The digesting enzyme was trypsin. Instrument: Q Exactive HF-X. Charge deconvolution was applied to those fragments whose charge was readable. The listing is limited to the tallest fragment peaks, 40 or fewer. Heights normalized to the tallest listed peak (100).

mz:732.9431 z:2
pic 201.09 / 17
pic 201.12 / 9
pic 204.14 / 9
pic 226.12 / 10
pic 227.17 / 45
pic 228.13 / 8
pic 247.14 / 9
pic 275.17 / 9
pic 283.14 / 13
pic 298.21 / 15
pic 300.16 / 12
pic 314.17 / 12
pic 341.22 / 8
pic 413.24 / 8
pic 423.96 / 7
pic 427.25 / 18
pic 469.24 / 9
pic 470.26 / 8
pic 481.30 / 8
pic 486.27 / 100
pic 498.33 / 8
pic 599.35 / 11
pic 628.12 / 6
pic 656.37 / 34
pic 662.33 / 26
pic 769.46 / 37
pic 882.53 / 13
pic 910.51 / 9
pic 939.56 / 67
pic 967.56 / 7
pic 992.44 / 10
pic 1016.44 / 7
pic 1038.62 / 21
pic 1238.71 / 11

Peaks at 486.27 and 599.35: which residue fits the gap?
The difference is 113.08, which corresponds to leucine or isoleucine (L/I), residue mass 113.08.

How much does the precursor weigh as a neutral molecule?
The expression (m/z − 1.00728) × 2 evaluates to 1463.872 Da.

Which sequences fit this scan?
LLAEVGIIGLPNAGK - near certain

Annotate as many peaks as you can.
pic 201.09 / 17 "AE internal"
pic 201.12 / 9 "?"
pic 204.14 / 9 "y2"
pic 226.12 / 10 "?"
pic 227.17 / 45 "b2"
pic 228.13 / 8 "?"
pic 247.14 / 9 "?"
pic 275.17 / 9 "y3"
pic 283.14 / 13 "PNA internal"
pic 298.21 / 15 "b3"
pic 300.16 / 12 "AEV internal"
pic 314.17 / 12 "LAE internal"
pic 341.22 / 8 "?"
pic 413.24 / 8 "LAEV internal"
pic 423.96 / 7 "?"
pic 427.25 / 18 "b4"
pic 469.24 / 9 "y5-NH3"
pic 470.26 / 8 "?"
pic 481.30 / 8 "?"
pic 486.27 / 100 "y5"
pic 498.33 / 8 "?"
pic 599.35 / 11 "y6"
pic 628.12 / 6 "?"
pic 656.37 / 34 "y7"
pic 662.33 / 26 "?"
pic 769.46 / 37 "y8"
pic 882.53 / 13 "y9"
pic 910.51 / 9 "?"
pic 939.56 / 67 "y10"
pic 967.56 / 7 "?"
pic 992.44 / 10 "?"
pic 1016.44 / 7 "?"
pic 1038.62 / 21 "y11"
pic 1238.71 / 11 "y13"

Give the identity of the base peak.
That peak, m/z 486.27, is y5: the last 5 residues (PNAGK), charge 1+.

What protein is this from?
GTPase Obg (obg, B1XN32, Picosynechococcus sp.), residues 158 to 172; number of other genes with the same peptide: 1.

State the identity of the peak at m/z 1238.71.
The peak at m/z 1238.71 is y13: the last 13 residues (AEVGIIGLPNAGK), charge 1+.